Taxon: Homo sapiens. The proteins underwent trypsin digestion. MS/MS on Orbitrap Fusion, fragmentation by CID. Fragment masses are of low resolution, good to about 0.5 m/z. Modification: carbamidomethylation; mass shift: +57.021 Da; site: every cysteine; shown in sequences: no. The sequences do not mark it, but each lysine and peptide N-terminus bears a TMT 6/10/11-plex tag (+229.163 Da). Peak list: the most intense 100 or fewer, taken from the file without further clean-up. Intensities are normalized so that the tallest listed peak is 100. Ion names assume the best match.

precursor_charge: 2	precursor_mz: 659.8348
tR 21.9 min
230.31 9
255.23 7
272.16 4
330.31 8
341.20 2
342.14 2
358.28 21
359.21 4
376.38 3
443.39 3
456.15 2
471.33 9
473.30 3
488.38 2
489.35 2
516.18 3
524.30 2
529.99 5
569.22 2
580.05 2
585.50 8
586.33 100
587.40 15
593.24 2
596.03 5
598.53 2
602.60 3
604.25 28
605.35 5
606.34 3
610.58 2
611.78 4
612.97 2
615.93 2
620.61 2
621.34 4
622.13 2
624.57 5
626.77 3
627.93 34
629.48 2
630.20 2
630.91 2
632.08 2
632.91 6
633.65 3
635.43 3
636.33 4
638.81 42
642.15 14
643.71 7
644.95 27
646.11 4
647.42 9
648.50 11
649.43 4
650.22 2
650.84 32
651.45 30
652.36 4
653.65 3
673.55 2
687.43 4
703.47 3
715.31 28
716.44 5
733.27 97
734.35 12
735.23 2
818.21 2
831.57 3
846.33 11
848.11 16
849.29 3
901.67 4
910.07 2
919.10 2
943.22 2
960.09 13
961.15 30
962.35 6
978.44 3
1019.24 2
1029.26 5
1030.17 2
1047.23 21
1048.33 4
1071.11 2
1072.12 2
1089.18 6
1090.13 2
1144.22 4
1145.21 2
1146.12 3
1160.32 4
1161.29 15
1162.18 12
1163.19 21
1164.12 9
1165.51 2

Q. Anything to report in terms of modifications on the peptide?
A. No, nothing to report.

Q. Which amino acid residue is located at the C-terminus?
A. Arginine (R).

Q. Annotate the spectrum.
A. y(2) +PR at 272.16; y(4) +NS at 473.30; y(5) +M at 604.25; y(6) +E at 733.27; y(7) +D at 848.11; y(8) +L at 961.15; b(1) +Q at 358.28; b(2) +L at 471.33; b(3) +D at 586.33; b(4) +E at 715.31; b(5) +M at 846.33; b(7) +NS at 1047.23; y(3)-NH3 at 342.14; a(1) at 330.31; a(2) at 443.39; p-H2O²⁺ at 650.84; b(3)+i at 587.40; y(5)+i at 605.35; b(4)+i at 716.44; y(6)+i at 734.35; y(7)+i at 849.29; b(7)+i at 1048.33

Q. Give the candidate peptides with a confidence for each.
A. {"QLDEMNSPR": "confident, 99%"}

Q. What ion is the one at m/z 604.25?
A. That peak, m/z 604.25, is y(5): the last 5 residues (MNSPR), charge 1+.

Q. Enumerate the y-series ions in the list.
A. y2, y4, y5, y6, y7 and y8.

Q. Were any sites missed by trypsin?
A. Missed sites: 0.

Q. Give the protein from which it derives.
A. Sulfotransferase 1E1 (SULT1E1, P49888), residues 94 to 102.